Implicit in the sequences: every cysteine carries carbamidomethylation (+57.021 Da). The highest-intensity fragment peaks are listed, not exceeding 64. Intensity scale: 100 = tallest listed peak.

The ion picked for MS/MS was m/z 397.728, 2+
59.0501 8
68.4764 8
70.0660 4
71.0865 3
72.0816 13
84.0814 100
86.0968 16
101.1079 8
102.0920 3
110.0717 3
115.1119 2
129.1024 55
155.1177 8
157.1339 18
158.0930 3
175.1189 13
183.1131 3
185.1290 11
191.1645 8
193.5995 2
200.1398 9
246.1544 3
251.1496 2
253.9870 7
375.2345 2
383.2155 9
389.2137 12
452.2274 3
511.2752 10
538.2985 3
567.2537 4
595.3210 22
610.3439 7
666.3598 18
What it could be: {"KAGYVTR": 0.99}
Bonds covered: 5 of 6
Protein match: Small ribosomal subunit protein uS9 (rpsI, Q9HVY3)
Protein's organism: Pseudomonas aeruginosa
Order taken from the database: V5-T6
Peak labels:
59.0501 8 ?
68.4764 8 ?
70.0660 4 ?
71.0865 3 ?
72.0816 13 Imm-V
84.0814 100 Imm-K-NH3
86.0968 16 ?
101.1079 8 a1
102.0920 3 ?
110.0717 3 ?
115.1119 2 ?
129.1024 55 ?
155.1177 8 ?
157.1339 18 ?
158.0930 3 y1-NH3
175.1189 13 y1
183.1131 3 b2-NH3
185.1290 11 ?
191.1645 8 ?
193.5995 2 ?
200.1398 9 b2
246.1544 3 ?
251.1496 2 ?
253.9870 7 ?
375.2345 2 y3
383.2155 9 ?
389.2137 12 prec-NH3++
452.2274 3 ?
511.2752 10 ?
538.2985 3 y4
567.2537 4 ?
595.3210 22 y5
610.3439 7 ?
666.3598 18 y6

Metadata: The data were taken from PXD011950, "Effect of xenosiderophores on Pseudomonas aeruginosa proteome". Sample source (organism): Pseudomonas aeruginosa PAO1. Sample details: strain: PAO1; material: cell lysate; medium: iron-starvation medium. The sample was digested using trypsin. Instrument for these spectra: Q Exactive.